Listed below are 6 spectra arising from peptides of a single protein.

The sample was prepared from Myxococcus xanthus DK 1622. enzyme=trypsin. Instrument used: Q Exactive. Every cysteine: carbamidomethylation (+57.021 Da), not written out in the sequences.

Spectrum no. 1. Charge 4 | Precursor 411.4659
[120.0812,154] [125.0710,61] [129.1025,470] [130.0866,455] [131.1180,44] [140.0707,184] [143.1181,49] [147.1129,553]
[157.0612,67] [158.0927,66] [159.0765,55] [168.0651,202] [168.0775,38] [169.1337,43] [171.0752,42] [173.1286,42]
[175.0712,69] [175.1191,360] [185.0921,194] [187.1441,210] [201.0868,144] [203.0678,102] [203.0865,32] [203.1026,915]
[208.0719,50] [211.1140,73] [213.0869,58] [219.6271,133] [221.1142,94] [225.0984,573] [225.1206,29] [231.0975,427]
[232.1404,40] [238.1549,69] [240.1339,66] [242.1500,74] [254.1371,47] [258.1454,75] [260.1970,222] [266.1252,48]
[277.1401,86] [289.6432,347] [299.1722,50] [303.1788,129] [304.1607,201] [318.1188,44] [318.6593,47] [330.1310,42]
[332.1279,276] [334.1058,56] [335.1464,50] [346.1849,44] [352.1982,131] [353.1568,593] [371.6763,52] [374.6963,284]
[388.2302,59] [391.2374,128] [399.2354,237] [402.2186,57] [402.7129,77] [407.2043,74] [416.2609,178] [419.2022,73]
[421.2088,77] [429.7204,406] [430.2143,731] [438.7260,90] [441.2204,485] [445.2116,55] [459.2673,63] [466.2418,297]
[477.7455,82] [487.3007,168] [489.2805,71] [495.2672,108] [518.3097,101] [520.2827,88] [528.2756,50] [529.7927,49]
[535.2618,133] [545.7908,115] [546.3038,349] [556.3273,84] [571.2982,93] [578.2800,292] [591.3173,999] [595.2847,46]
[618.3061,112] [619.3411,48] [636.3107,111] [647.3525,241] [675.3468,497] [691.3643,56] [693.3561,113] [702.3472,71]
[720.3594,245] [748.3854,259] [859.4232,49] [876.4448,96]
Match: SHQLSTLQGLHHER (99%)
Interpreted peaks: 158.0927 = y1-NH3 | 168.0775 = b3-H2O++ | 175.1191 = y1 | 221.1142 = y3++ | 225.0984 = b2 | 277.1401 = b5++ | 289.6432 = y4++ | 299.1722 = LQG internal | 304.1607 = y2 | 318.6593 = b6-H2O++ | 335.1464 = b3-H2O | 346.1849 = y5++ | 353.1568 = b3 | 374.6963 = y6++ | 429.7204 = y7-H2O++ | 430.2143 = y7-NH3++ | 438.7260 = y7++ | 441.2204 = y3 | 466.2418 = b4 | 495.2672 = y8++ | 535.2618 = b5-H2O | 545.7908 = y9++ | 578.2800 = y4 | 636.3107 = b6-H2O | 691.3643 = y5 | 748.3854 = y6 | 859.4232 = y7-NH3 | 876.4448 = y7
Apparently also in the isolation window: TEAEMLK, charge 2, m/z 411.21; its peaks: 147.1129 = y1 | 231.0975 = b2 | 260.1970 = y2 | 391.2374 = y3 | 520.2827 = y4 | 591.3173 = y5 | 720.3594 = y6

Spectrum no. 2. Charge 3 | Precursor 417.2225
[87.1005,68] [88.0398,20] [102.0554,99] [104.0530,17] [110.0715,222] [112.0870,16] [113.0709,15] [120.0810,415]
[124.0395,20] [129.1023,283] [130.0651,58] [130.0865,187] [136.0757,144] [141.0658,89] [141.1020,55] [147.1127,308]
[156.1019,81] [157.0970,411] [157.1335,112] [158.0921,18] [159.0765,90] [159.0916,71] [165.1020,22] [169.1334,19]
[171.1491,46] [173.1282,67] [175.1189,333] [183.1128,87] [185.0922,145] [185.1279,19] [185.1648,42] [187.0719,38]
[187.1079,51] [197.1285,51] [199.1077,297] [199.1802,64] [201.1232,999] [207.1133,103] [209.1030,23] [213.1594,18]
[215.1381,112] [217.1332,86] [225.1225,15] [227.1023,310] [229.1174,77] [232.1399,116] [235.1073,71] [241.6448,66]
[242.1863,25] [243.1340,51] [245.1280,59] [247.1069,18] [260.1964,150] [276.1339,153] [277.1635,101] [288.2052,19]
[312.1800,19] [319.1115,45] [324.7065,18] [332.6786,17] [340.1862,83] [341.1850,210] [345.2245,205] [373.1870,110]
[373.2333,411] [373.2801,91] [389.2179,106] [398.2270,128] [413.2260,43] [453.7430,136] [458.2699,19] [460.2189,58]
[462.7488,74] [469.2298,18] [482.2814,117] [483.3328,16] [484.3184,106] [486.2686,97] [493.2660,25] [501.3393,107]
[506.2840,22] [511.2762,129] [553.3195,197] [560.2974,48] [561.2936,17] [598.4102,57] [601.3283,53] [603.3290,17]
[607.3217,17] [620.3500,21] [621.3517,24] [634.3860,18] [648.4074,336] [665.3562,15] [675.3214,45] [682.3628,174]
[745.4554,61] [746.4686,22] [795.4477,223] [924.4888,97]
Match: DLPELEAHLGR (99%)
Interpreted peaks: 88.0398 = a1 | 102.0554 = immonium E | 110.0715 = immonium H | 112.0870 = immonium R-NH3 | 158.0921 = y1-NH3 | 175.1189 = y1 | 201.1232 = a2 | 229.1174 = b2 | 232.1399 = y2 | 241.6448 = y4++ | 277.1635 = y5++ | 332.6786 = y6-H2O++ | 340.1862 = LPE internal | 341.1850 = y9+++ | 345.2245 = y3 | 389.2179 = y7-H2O++ | 398.2270 = y7++ | 453.7430 = y8-H2O++ | 462.7488 = y8++ | 469.2298 = PELE internal | 482.2814 = y4 | 511.2762 = y9++ | 553.3195 = y5 | 682.3628 = y6 | 795.4477 = y7 | 924.4888 = y8
Apparently also in the isolation window: SPFQILK, charge 2, m/z 416.75; its peaks: 147.1127 = y1 | 185.0922 = b2 | 260.1964 = y2 | 373.2801 = y3 | 460.2189 = b4 | 501.3393 = y4 | 648.4074 = y5 | 745.4554 = y6

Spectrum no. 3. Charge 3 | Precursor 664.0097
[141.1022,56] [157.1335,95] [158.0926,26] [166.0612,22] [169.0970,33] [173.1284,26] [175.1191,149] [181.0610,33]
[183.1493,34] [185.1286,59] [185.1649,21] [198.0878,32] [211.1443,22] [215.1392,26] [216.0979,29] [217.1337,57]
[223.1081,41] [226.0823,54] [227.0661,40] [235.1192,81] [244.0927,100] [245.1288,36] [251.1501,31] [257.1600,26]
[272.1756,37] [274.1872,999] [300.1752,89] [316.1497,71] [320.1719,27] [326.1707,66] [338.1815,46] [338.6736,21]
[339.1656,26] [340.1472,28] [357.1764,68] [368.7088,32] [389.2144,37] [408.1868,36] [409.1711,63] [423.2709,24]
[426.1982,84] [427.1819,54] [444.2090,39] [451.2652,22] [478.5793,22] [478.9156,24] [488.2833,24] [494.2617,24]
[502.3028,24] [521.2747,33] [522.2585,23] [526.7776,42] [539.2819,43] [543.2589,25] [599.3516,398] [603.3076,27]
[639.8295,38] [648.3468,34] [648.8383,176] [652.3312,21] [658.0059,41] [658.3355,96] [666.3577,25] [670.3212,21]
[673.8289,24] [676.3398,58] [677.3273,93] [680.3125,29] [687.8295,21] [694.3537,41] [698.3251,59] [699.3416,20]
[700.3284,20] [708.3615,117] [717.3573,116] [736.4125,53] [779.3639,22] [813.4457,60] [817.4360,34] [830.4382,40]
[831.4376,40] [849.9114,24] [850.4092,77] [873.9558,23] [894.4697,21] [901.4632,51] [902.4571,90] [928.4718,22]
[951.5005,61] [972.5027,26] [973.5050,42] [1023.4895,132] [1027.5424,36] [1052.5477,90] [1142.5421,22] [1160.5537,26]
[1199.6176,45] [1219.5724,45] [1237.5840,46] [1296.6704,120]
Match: QDLSIHPFTGGTHPLDVR (99%)
Interpreted peaks: 158.0926 = y1-NH3 | 175.1191 = y1 | 183.1493 = PL-CO internal | 211.1443 = PL internal | 216.0979 = a2 | 217.1337 = PF-CO internal | 226.0823 = b2-H2O | 227.0661 = b2-NH3 | 235.1192 = HP internal | 244.0927 = b2 | 245.1288 = PF internal | 251.1501 = IH internal | 257.1600 = y2-NH3 | 274.1872 = y2 | 316.1497 = DLS internal | 320.1719 = SIH-H2O internal | 326.1707 = PLD internal | 338.1815 = SIH internal | 338.6736 = b6-H2O++ | 339.1656 = b3-H2O | 340.1472 = b3-NH3 | 357.1764 = b3 | 368.7088 = y6++ | 389.2144 = y3 | 426.1982 = b4-H2O | 427.1819 = b4-NH3 | 444.2090 = b4 | 451.2652 = LSIH internal | 502.3028 = y4 | 526.7776 = y10++ | 539.2819 = b5-H2O | 599.3516 = y5 | 639.8295 = y12-H2O++ | 648.8383 = y12++ | 658.0059 = p-H2O+++ | 658.3355 = p-NH3+++ | 666.3577 = a6 | 676.3398 = b6-H2O | 677.3273 = b6-NH3 | 687.8295 = b13-NH3++ | 694.3537 = b6 | 708.3615 = y13-H2O++ | 736.4125 = y6 | 849.9114 = b16-H2O++ | 850.4092 = b16-NH3++ | 951.5005 = y9 | 1052.5477 = y10 | 1199.6176 = y11 | 1237.5840 = b12-NH3 | 1296.6704 = y12

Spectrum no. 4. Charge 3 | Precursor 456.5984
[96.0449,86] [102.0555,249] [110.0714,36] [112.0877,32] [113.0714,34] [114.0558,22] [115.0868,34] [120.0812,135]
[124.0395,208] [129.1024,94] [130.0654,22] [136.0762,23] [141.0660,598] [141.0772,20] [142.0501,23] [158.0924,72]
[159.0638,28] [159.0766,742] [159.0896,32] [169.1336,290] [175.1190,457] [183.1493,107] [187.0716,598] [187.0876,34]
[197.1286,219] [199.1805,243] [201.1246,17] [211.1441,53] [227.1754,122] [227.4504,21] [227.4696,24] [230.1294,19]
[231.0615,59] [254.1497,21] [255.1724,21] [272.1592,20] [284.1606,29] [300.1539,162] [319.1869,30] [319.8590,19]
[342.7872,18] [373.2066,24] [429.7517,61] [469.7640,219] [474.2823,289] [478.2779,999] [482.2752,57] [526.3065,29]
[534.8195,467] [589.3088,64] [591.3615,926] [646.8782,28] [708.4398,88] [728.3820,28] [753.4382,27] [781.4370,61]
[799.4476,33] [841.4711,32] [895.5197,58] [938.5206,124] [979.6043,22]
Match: GELLPLRDWLR (99%)
Interpreted peaks: 102.0555 = immonium E | 112.0877 = immonium R-NH3 | 158.0924 = y1-NH3 | 159.0766 = a2 | 159.0896 = immonium W | 175.1190 = y1 | 183.1493 = LP-CO internal | 187.0716 = b2 | 199.1805 = LL-CO internal | 211.1441 = LP internal | 227.1754 = LL internal | 272.1592 = a3 | 300.1539 = b3 | 373.2066 = y5++ | 429.7517 = y6++ | 469.7640 = y7-NH3++ | 474.2823 = y3 | 478.2779 = y7++ | 482.2752 = PLRD internal | 526.3065 = y8-NH3++ | 534.8195 = y8++ | 589.3088 = y4 | 591.3615 = y9++ | 646.8782 = y10-H2O++ | 728.3820 = y5-NH3 | 781.4370 = PLRDWL internal | 841.4711 = y6-NH3 | 938.5206 = y7-NH3

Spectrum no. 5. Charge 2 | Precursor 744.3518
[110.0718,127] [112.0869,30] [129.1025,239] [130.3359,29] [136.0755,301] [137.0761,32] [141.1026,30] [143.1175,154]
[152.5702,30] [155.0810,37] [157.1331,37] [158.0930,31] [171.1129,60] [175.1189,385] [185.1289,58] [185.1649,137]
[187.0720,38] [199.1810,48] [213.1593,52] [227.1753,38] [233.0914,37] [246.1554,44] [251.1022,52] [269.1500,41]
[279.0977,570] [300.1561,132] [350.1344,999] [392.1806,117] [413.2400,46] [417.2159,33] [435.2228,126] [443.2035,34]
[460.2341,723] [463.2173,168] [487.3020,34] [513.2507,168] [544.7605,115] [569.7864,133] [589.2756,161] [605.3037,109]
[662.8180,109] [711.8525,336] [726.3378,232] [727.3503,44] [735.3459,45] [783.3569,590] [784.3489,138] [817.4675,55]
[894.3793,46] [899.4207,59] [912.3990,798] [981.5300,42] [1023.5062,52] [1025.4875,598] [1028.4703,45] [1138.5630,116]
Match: YDALLEGHEPGMR (99%)
Interpreted peaks: 110.0718 = immonium H | 112.0869 = immonium R-NH3 | 136.0755 = immonium Y | 155.0810 = PG internal | 157.1331 = AL-CO internal | 158.0930 = y1-NH3 | 175.1189 = y1 | 185.1289 = AL internal | 187.0720 = DA internal | 199.1810 = LL-CO internal | 227.1753 = LL internal | 251.1022 = a2 | 279.0977 = b2 | 300.1561 = DAL internal | 350.1344 = b3 | 392.1806 = y7++ | 413.2400 = DALL internal | 435.2228 = a4 | 443.2035 = y4-NH3 | 460.2341 = y4 | 463.2173 = b4 | 513.2507 = y9++ | 569.7864 = y10++ | 589.2756 = y5 | 605.3037 = y11++ | 662.8180 = y12++ | 726.3378 = y6 | 735.3459 = p-H2O++ | 783.3569 = y7 | 894.3793 = y8-H2O | 899.4207 = b8 | 912.3990 = y8 | 1025.4875 = y9 | 1028.4703 = b9 | 1138.5630 = y10

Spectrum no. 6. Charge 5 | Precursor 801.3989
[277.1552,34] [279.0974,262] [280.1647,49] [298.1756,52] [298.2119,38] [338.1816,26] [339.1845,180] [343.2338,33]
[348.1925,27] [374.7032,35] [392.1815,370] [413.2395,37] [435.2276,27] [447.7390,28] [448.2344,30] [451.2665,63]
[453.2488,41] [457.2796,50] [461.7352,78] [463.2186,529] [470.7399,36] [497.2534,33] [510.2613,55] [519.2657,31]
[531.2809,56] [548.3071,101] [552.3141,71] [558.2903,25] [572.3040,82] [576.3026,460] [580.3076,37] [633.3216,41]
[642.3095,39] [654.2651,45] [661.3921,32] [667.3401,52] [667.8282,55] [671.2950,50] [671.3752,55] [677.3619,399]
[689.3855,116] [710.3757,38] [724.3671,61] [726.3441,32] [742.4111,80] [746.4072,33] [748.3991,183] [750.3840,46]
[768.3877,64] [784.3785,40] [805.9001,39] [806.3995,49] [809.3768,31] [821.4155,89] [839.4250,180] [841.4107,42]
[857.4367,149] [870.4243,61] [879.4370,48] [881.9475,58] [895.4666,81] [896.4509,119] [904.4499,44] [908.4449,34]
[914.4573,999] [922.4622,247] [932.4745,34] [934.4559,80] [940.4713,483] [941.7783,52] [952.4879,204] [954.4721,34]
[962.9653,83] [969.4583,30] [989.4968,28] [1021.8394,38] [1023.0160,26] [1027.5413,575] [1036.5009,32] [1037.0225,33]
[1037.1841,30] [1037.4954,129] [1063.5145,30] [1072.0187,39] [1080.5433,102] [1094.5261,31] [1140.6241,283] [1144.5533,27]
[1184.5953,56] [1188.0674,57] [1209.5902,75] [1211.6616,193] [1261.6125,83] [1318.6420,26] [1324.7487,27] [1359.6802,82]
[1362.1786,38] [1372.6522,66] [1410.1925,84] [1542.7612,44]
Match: LTTHVDTATPFPSIFSTIHEAGHGLYEQGFAPELYR (99%)
Interpreted peaks: 298.1756 = b3-H2O | 338.1816 = y2 | 339.1845 = y5++ | 348.1925 = SIF internal | 374.7032 = y6++ | 448.2344 = y7++ | 451.2665 = y3 | 453.2488 = b4 | 461.7352 = b9-H2O++ | 463.2186 = GLYE internal | 470.7399 = b9++ | 510.2613 = b10-H2O++ | 519.2657 = b10++ | 552.3141 = b5 | 580.3076 = y4 | 633.3216 = PSIFST internal | 667.3401 = b6 | 677.3619 = y5 | 748.3991 = y6 | 750.3840 = b7-H2O | 768.3877 = b7 | 821.4155 = b8-H2O | 839.4250 = b8 | 841.4107 = y22+++ | 895.4666 = y7 | 904.4499 = y16++ | 922.4622 = b9-H2O | 940.4713 = b9 | 952.4879 = y8 | 1021.8394 = y27+++ | 1037.4954 = y18++ | 1063.5145 = y9-NH3 | 1080.5433 = y9 | 1144.5533 = y20++ | 1184.5953 = b11 | 1188.0674 = y21++ | 1209.5902 = y10 | 1261.6125 = y22++ | 1372.6522 = y11 | 1410.1925 = y25++ | 1542.7612 = y13

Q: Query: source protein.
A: Metal-dependent carboxypeptidase (MXAN_5988, Q1CZQ0).

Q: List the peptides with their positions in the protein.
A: SHQLSTLQGLHHER (43-56), YDALLEGHEPGMR (152-164), QDLSIHPFTGGTHPLDVR (227-244), LTTHVDTATPFPSIFSTIHEAGHGLYEQGFAPELYR (245-280), DLPELEAHLGR (435-445), GELLPLRDWLR (446-456).

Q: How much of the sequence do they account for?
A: Covered: 103 of 501 residues = 21%.